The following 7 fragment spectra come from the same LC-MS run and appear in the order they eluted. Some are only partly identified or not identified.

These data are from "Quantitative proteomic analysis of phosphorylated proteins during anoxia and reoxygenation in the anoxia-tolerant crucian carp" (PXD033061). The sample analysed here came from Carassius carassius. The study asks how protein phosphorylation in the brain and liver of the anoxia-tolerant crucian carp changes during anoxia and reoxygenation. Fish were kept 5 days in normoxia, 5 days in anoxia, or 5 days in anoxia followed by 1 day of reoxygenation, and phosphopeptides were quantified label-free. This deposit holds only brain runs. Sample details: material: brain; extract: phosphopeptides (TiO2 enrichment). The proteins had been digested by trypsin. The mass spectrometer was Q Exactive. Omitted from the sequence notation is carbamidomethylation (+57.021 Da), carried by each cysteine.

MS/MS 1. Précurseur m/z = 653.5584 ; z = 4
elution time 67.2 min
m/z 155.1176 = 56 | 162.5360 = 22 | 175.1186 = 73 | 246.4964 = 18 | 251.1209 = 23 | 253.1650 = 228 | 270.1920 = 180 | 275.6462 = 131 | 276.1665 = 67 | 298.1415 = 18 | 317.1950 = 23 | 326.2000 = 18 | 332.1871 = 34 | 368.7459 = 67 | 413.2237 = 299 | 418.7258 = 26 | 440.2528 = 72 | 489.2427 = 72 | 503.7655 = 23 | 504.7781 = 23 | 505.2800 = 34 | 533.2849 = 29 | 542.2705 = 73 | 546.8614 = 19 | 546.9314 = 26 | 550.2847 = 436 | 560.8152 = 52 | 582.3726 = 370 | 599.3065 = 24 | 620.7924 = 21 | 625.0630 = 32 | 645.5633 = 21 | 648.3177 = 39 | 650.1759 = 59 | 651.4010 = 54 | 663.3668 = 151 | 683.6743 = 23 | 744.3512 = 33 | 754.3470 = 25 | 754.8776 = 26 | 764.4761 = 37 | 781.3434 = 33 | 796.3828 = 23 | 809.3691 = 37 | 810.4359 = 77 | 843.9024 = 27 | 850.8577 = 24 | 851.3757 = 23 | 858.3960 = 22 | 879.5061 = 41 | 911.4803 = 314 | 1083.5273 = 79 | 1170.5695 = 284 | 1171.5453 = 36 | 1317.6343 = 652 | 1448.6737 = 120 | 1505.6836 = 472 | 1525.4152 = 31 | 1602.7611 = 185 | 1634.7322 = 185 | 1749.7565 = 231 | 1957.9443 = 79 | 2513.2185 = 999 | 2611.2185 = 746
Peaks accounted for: [(175.1186, "y1"), (276.1665, "y2"), (413.2237, "y3"), (550.2847, "y4"), (275.6462, "y4^2"), (663.3668, "y5"), (332.1871, "y5^2"), (810.4359, "y6"), (911.4803, "y7"), (1083.5273, "y9"), (542.2705, "y9^2"), (1170.5695, "y10"), (1317.6343, "y11"), (1448.6737, "y12"), (1505.6836, "y13"), (1634.7322, "y14"), (1749.7565, "y15"), (781.3434, "y20^3"), (270.1920, "b2"), (582.3726, "b5"), (489.2427, "b8^2"), (850.8577, "b15^2"), (744.3512, "y13-H2O^2"), (809.3691, "y14-NH3^2"), (253.1650, "b2-NH3"), (651.4010, "b6-H3PO4"), (326.2000, "b6-H3PO4^2"), (764.4761, "b7-H3PO4"), (879.5061, "b8-H3PO4"), (440.2528, "b8-H3PO4^2"), (504.7781, "b9-H3PO4^2"), (533.2849, "b10-H3PO4^2"), (1602.7611, "b15-H3PO4"), (2611.2185, "precursor")]
Candidates: {"LRPSKS[Phospho]IDEGMFSGDTFIHHTR": "55%", "LRPS[Phospho]KSIDEGMFSGDTFIHHTR": "45%"}
The peaks do not settle the modification site.

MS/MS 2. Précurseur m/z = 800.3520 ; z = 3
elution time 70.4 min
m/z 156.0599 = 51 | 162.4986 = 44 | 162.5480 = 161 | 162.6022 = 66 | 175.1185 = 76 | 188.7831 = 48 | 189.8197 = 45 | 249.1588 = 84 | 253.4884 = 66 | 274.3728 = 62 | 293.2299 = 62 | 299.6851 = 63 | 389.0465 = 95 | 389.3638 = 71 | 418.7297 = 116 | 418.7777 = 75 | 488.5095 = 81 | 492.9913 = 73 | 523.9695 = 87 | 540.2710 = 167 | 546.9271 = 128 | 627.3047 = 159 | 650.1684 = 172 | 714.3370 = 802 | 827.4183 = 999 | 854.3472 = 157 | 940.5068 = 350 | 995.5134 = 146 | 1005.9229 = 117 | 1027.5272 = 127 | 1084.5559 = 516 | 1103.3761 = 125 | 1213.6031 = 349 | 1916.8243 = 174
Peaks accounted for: [(175.1185, "y1"), (540.2710, "y4"), (627.3047, "y5"), (714.3370, "y6"), (827.4183, "y7"), (940.5068, "y8"), (1027.5272, "y9"), (1084.5559, "y10"), (1213.6031, "y11"), (854.3472, "b8")]
Candidates: {"RS[Phospho]SAGSLDSNMEGSIISSPHMR": "30%", "RSS[Phospho]AGSLDSNMEGSIISSPHMR": "30%", "RSSAGS[Phospho]LDSNMEGSIISSPHMR": "25%"}
The peaks do not settle the modification site.

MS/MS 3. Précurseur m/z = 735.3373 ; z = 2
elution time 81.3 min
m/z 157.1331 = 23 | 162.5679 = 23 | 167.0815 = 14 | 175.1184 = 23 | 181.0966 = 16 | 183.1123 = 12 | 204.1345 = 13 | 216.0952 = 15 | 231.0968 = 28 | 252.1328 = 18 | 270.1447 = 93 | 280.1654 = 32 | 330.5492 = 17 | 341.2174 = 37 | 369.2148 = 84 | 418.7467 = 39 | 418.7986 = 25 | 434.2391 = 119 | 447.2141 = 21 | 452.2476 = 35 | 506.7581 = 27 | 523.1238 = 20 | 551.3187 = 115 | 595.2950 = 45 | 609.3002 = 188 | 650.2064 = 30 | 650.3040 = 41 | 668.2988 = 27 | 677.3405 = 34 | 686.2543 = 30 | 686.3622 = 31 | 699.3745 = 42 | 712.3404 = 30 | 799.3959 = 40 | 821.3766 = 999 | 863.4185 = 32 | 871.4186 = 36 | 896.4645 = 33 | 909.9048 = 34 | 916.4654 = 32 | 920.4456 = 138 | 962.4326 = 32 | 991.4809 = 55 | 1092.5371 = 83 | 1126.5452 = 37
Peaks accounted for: [(175.1184, "y1"), (609.3002, "y5"), (821.3766, "y7"), (920.4456, "y8"), (991.4809, "y9"), (1092.5371, "y10"), (595.2950, "y11^2"), (183.1123, "b2-H3PO4"), (280.1654, "b3-H3PO4"), (452.2476, "b5-H3PO4"), (551.3187, "b6-H3PO4"), (252.1328, "int(PTA-H2O)"), (270.1447, "int(PTA)"), (369.2148, "int(PTAV)")]
Candidates: {"S[Phospho]LPTAVPDSPSYR": "99%"}
Mods: phosphorylation on S1 | Bond coverage: 7 of 12 | Residues the ladder does not order: S1-L2, P7-D8, S9-Y12

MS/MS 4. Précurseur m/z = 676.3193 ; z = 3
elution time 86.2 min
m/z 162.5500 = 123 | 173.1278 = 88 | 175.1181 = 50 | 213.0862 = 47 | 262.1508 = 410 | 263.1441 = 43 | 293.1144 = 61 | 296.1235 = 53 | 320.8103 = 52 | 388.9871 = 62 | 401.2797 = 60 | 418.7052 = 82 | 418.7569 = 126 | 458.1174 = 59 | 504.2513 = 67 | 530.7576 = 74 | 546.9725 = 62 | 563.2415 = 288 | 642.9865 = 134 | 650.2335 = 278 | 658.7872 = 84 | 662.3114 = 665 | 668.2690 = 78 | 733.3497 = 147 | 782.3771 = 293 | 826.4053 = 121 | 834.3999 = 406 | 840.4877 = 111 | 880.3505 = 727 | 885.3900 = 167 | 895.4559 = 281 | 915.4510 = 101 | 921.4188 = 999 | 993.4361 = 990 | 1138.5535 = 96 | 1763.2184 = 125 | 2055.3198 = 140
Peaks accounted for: [(175.1181, "y1"), (262.1508, "y2"), (563.2415, "y5"), (662.3114, "y6"), (733.3497, "y7"), (834.3999, "y8"), (921.4188, "y9"), (668.2690, "b6"), (880.3505, "b8"), (993.4361, "b9"), (782.3771, "b8-H3PO4"), (895.4559, "b9-H3PO4"), (213.0862, "int(PD)")]
Candidates: {"RLSGSS[Phospho]PDLISTAVDADSR": "60%", "RLS[Phospho]GSSPDLISTAVDADSR": "20%", "RLSGS[Phospho]SPDLISTAVDADSR": "20%"}
The peaks do not settle the modification site.

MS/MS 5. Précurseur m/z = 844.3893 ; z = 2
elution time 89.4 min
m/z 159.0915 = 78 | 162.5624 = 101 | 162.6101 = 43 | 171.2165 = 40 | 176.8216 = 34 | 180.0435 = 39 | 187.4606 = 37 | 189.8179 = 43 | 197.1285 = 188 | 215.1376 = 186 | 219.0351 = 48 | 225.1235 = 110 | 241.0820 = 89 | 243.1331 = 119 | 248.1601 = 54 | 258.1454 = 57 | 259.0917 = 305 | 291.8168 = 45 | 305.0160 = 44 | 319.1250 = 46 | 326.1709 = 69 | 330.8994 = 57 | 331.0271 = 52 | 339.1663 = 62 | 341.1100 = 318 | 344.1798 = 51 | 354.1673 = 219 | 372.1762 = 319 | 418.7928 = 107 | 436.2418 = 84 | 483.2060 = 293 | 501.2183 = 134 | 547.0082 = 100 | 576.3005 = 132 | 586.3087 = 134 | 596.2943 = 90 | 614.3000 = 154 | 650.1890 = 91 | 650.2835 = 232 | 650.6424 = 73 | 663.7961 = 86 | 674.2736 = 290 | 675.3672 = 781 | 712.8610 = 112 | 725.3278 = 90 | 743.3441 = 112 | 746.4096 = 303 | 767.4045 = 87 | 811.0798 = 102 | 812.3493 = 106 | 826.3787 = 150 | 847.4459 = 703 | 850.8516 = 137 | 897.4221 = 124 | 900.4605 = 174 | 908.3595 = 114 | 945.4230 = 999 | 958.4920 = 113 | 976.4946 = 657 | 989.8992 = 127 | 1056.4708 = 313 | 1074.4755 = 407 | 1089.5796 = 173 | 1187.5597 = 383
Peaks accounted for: [(248.1601, "y2"), (436.2418, "y4"), (674.2736, "y6"), (945.4230, "y9"), (1074.4755, "y10"), (1187.5597, "y11"), (243.1331, "b2"), (372.1762, "b3"), (501.2183, "b4"), (614.3000, "b5"), (743.3441, "b6"), (576.3005, "y6-H3PO4"), (675.3672, "y7-H3PO4"), (746.4096, "y8-H3PO4"), (847.4459, "y9-H3PO4"), (976.4946, "y10-H3PO4"), (1056.4708, "y10-H2O"), (1089.5796, "y11-H3PO4"), (650.2835, "y12-NH3^2"), (225.1235, "b2-H2O"), (354.1673, "b3-H2O"), (483.2060, "b4-H2O"), (596.2943, "b5-H2O"), (725.3278, "b6-H2O"), (826.3787, "b7-H2O"), (897.4221, "b8-H2O"), (215.1376, "a2"), (344.1798, "a3"), (586.3087, "a5"), (241.0820, "int(EE-H2O)"), (259.0917, "int(EE)")]
Candidates: {"ELEELETAVS[Phospho]ATSTK": "75%", "ELEELETAVSATS[Phospho]TK": "20%"}
The peaks do not settle the modification site.

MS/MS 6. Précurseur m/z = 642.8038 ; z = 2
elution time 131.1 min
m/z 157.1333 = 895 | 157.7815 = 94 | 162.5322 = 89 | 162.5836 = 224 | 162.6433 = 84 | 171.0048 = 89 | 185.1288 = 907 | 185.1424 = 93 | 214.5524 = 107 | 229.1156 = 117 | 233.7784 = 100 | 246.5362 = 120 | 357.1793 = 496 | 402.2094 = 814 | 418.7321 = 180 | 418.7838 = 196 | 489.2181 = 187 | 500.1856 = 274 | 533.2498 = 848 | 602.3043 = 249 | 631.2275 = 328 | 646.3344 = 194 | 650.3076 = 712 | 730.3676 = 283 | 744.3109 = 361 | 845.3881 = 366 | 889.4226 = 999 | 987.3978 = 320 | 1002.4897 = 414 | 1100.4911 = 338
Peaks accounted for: [(500.1856, "y4"), (631.2275, "y5"), (744.3109, "y6"), (987.3978, "y8"), (1100.4911, "y9"), (185.1288, "b2"), (402.2094, "y4-H3PO4"), (533.2498, "y5-H3PO4"), (646.3344, "y6-H3PO4"), (889.4226, "y8-H3PO4"), (157.1333, "a2"), (357.1793, "int(LDQ)")]
Candidates: {"ALLDQLMGTS[Phospho]R": "75%", "ALLDQLMGT[Phospho]SR": "20%"}
The peaks do not settle the modification site.

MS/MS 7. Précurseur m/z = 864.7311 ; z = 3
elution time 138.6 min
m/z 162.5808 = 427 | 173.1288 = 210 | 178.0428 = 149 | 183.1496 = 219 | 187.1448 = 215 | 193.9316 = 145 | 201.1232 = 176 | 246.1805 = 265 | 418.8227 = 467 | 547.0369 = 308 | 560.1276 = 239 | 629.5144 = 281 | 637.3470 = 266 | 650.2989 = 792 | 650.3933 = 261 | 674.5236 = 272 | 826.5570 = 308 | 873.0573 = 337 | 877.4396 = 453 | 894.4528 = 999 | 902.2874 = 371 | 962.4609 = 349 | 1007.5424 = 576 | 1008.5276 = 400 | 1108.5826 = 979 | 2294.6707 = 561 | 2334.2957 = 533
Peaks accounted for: [(246.1805, "y2"), (637.3470, "y5"), (894.4528, "y7"), (1007.5424, "y8"), (1108.5826, "y9"), (902.2874, "b8"), (877.4396, "y7-NH3")]
Candidates: {"AKSMDS[Phospho]SDLSDGPITLQEYLDVK": "35%", "AKS[Phospho]MDSSDLSDGPITLQEYLDVK": "35%", "AKSMDSS[Phospho]DLSDGPITLQEYLDVK": "20%"}
The peaks do not settle the modification site.